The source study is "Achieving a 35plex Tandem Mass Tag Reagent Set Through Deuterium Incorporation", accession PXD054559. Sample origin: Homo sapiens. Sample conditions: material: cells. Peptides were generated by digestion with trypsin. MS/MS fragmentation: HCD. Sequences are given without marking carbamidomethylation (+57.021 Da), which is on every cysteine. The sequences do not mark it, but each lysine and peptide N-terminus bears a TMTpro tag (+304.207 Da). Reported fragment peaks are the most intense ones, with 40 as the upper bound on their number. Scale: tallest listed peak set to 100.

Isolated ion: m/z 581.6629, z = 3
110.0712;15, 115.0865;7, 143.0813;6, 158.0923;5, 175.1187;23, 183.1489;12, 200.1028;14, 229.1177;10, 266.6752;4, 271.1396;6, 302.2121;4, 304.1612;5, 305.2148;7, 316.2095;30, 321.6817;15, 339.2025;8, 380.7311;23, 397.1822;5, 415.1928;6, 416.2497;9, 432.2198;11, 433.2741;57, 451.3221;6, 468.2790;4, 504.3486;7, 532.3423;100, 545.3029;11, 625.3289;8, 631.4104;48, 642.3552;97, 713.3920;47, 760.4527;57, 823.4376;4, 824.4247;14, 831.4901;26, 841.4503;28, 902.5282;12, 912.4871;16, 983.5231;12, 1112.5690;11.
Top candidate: QVVEAAQAPIQER
How sure: very strong
PTMs: only the fixed ones | Calculated monoisotopic mass: 1741.9647 Da | Precursor mass error: +1.2 ppm | Matched intensity: 86% | Source protein: Ladinin-1 (LAD1, O00515) | Location: 100-112 | Order taken from the database: none
Identified fragments:
int. AA-CO: 115.0865
int. AA: 143.0813
y1-NH3: 158.0923
y1: 175.1187
int. AQ: 200.1028
int. VE: 229.1177
int. AAQ: 271.1396
y2: 304.1612
tag ion: 305.2148
y5^2: 321.6817
int. PIQ: 339.2025
y3-NH3: 415.1928
y3: 432.2198
b1: 433.2741
a2: 504.3486
b2: 532.3423
y4: 545.3029
y5-NH3: 625.3289
b3: 631.4104
y5: 642.3552
y6: 713.3920
b4: 760.4527
y7-H2O: 823.4376
y7-NH3: 824.4247
b5: 831.4901
y7: 841.4503
b6: 902.5282
y8: 912.4871
y9: 983.5231
y10: 1112.5690